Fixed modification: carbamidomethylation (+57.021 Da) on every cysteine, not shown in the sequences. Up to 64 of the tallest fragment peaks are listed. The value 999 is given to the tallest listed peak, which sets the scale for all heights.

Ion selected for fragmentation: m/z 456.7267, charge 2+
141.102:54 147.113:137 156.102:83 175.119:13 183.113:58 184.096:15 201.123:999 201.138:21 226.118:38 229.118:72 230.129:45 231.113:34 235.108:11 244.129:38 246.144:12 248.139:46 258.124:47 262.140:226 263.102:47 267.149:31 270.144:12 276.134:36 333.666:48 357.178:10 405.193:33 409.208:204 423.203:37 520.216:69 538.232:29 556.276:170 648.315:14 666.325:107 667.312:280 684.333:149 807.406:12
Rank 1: DIQFFDK - 99%
Modified residues: none | Molecular formula: C43H61N9O13 | Intensity explained: 82% | Cleavages seen: 5 of 6 | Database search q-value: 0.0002 | Neutral mass: 911.439 Da | Stretches of unproven order: D1-I2
Fragment annotation: 147.113 y1, 262.140 y2, 409.208 y3, 556.276 y4, 684.333 y5, 229.118 b2, 357.178 b3, 244.129 y2-H2O, 666.325 y5-H2O, 667.312 y5-NH3, 333.666 y5-H2O++, 201.123 a2, 235.108 int. FD-CO, 248.139 int. QF-CO, 263.102 int. FD, 276.134 int. QF, 423.203 int. QFF, 538.232 int. QFFD

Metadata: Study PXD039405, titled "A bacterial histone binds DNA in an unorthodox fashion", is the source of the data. Experimental condition: organism: Bdellovibrio bacteriovorus; material: cells; extract: whole cell extract; method: Q Exactive, HCD, 120 min gradient. Proteins were proteolysed with trypsin. MS2 fragmentation method: HCD.